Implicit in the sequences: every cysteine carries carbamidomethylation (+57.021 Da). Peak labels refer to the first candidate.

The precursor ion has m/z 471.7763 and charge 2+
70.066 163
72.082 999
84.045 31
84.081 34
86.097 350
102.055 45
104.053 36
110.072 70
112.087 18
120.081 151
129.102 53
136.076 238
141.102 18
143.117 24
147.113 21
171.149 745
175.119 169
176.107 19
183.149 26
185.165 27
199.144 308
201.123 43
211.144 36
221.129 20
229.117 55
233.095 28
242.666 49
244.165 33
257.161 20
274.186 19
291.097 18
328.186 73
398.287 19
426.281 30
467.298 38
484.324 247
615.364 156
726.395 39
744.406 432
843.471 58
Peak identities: 70.066 immonium P, 72.082 immonium V, 84.045 immonium E-H2O, 86.097 immonium L/I, 102.055 immonium E, 104.053 immonium M, 112.087 immonium R-NH3, 171.149 a2+, 175.119 y1+, 183.149 PL-CO internal, 199.144 b2+, 201.123 VE-CO internal, 211.144 PL internal, 229.117 VE internal, 242.666 y4++, 257.161 y2-NH3+, 274.186 y2+, 328.186 b3+, 467.298 y4-NH3+, 484.324 y4+, 615.364 y5+, 726.395 y6-H2O+, 744.406 y6+, 843.471 y7+
Best hit: VVEMPLVR 99%
Modifications: none
Theoretical neutral mass: 941.5368 Da
Precursor mass error: +1.3 ppm
Intensity explained: 84%
Backbone bonds with an ion: 6 of 7
Residues the ladder does not order: P5-L6

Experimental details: Source species: Myxococcus xanthus DK 1622. Sample details: strain: DK1622 derivative. The proteins had been digested by trypsin. MS/MS acquired on Q Exactive.